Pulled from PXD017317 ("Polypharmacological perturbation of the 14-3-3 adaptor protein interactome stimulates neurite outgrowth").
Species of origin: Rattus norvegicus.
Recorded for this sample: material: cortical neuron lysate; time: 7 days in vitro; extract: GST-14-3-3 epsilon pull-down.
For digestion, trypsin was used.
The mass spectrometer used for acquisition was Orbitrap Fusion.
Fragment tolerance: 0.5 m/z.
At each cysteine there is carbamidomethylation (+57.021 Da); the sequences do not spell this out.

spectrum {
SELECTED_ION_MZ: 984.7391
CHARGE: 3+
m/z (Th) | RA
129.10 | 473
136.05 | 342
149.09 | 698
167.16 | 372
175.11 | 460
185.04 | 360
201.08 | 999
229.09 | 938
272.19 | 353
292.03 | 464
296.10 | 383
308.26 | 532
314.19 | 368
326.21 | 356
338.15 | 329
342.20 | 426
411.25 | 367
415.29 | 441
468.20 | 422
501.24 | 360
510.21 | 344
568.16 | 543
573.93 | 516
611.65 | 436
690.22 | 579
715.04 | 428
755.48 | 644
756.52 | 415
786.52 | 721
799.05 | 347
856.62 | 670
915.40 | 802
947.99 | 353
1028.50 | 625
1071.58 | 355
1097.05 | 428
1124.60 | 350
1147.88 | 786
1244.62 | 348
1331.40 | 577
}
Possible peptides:
* MCPPLCSYSGLNGSPSSELECCGAYR (90%)
Mods: only the fixed ones
Molecular formula: C120H186N34O43S5
Precursor mass error: -2.1 ppm
Cleavages seen: 7 of 25
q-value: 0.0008
Protein: Sorbin and SH3 domain-containing protein 2 (Sorbs2, O35413)
Residues: 409-434
Organism: Rattus norvegicus
Observed mass: 2951.195 Da
Residues the ladder does not order: M1-C2, P3-S14, P15-S16, S17-E18, E20-A24
Labelled peaks: 175.11 [y1 +R], 338.15 [y2 +Y], 915.40 [y7], 1028.50 [y8 +L], 1244.62 [y10 +SE], 715.04 [y12^2 +PS], 292.03 [b2 +MC], 468.20 [b4-H2O], 786.52 [y6 or y14^2], 1331.40 [y11 or y24^2], 136.05 [immonium Y]